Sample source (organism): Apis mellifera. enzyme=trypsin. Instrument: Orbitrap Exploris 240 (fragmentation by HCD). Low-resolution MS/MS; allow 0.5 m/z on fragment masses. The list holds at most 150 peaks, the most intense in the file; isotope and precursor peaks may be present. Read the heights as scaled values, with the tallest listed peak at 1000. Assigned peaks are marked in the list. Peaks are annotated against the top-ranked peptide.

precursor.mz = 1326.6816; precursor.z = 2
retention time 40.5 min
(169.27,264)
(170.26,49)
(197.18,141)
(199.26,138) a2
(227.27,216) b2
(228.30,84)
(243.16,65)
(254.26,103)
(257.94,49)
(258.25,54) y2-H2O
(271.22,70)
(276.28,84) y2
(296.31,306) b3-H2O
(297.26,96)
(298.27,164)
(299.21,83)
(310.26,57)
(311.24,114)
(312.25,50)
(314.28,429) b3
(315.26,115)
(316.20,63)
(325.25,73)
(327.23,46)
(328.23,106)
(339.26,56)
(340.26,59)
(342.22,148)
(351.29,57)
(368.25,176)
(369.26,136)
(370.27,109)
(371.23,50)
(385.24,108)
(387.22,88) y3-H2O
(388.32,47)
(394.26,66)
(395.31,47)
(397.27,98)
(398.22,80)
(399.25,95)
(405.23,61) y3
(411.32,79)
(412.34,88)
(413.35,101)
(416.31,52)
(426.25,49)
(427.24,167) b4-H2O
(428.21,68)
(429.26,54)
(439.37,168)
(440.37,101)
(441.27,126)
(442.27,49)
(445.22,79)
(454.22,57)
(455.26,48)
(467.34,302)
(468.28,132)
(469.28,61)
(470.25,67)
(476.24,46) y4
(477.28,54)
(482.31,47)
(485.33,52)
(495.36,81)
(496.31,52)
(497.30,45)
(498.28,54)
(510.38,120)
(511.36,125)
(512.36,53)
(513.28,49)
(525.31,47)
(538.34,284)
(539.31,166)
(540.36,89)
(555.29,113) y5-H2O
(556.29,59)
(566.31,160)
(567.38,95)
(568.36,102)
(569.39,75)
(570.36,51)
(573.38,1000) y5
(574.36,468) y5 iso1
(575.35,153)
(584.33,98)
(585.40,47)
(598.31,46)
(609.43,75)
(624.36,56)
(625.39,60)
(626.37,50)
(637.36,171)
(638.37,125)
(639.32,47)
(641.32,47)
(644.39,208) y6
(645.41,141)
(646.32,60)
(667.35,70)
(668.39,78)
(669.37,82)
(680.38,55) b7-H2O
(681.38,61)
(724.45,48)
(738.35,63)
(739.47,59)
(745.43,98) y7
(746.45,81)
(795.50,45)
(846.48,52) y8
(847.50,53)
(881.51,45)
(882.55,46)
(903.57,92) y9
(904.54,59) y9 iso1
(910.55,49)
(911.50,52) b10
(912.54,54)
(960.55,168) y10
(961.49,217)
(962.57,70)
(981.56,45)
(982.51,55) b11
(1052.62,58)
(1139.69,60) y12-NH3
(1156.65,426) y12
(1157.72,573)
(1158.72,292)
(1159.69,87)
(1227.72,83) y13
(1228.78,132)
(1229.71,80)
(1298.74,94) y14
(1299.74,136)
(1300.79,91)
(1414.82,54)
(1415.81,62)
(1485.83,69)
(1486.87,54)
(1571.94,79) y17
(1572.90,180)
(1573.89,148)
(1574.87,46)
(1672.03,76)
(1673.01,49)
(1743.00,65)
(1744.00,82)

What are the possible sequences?
LLSMPVGGGVAVSADAAPVGGTTAPAEEK
How sure: 99%
Also possible: none close

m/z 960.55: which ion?
The peak at m/z 960.55 comes from y10, that is, the last 10 residues (GGTTAPAEEK), charge 1+.

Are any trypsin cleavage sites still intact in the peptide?
Missed sites: 0.

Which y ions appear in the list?
y2, y3, y4, y5, y6, y7, y8, y9, y10, y12, y13, y14 and y17.